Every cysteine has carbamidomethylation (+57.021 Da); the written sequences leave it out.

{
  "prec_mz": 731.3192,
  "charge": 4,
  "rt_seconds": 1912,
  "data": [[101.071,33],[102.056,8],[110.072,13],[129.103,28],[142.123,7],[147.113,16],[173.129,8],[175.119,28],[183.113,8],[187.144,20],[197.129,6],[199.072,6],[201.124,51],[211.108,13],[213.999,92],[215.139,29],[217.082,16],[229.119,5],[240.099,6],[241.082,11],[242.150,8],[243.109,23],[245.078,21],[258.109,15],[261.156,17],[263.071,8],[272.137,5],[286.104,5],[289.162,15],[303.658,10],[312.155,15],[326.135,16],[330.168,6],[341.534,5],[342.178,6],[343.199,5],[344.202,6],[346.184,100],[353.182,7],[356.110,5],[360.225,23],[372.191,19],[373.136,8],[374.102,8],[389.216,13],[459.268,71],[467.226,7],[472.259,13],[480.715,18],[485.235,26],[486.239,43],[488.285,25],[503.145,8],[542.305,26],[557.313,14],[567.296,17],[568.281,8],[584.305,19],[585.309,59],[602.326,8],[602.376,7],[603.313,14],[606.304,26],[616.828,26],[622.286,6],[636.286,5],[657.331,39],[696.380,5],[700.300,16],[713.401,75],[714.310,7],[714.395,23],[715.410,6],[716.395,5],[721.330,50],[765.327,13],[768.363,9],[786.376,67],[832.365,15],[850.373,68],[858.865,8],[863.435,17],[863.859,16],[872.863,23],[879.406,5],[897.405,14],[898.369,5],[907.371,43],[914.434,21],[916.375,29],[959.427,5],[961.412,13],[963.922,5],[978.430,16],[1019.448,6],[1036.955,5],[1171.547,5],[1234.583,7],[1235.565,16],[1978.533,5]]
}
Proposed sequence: LTDTSKDEENHEESESLQEDM[+15.9949]LGNR
Confidence: firm, 99%
Other contenders: none in contention
Modifications: oxidation on M21
Formula: C115H184N34O53S
Calculated monoisotopic mass: 2921.2469 Da
Precursor error: +0.3 ppm
Backbone bonds with an ion: 14 of 24
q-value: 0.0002
Protein's organism: Homo sapiens
Measured neutral mass: 2921.248 Da
Ion assignments:
346.184,y3
459.268,y4
850.373,y7
786.376,y7-CH4SO
721.330,y6
907.371,b16-H2O++
657.331,y6-CH4SO
101.071,imm. Q
916.375,b16++
215.139,b2
175.119,y1
606.304,y5
542.305,y5-CH4SO
872.863,b15++
914.434,y8-CH4SO
187.144,a2
480.715,y8-H2O++
863.859,b15-H2O++
700.300,b12++
978.430,y8
312.155,b3-H2O
289.162,y2
832.365,y7-H2O
110.072,imm. H
961.412,y8-NH3
303.658,y5++
102.056,imm. E
373.136,int(EEN)
330.168,b3
197.129,b2-H2O
1019.448,b9
1036.955,b18++
272.137,y2-NH3
963.922,b17-H2O++
Apparently also in the isolation window: EVDEQM[+15.9949]INVQNK (2+), giving y1 147.113, b2 229.119, y2 261.156, y3 389.216, y4 488.285, y5 602.326, y6 715.410

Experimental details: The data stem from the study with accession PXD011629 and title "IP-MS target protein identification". Sample conditions: material: SDS-PAGE gel band of immunoprecipitate; treatment: immunoprecipitation with monoclonal antibody; extract: antibody pull-down, in-gel digest. Protease for the digest: trypsin. Which fragmentation method? HCD.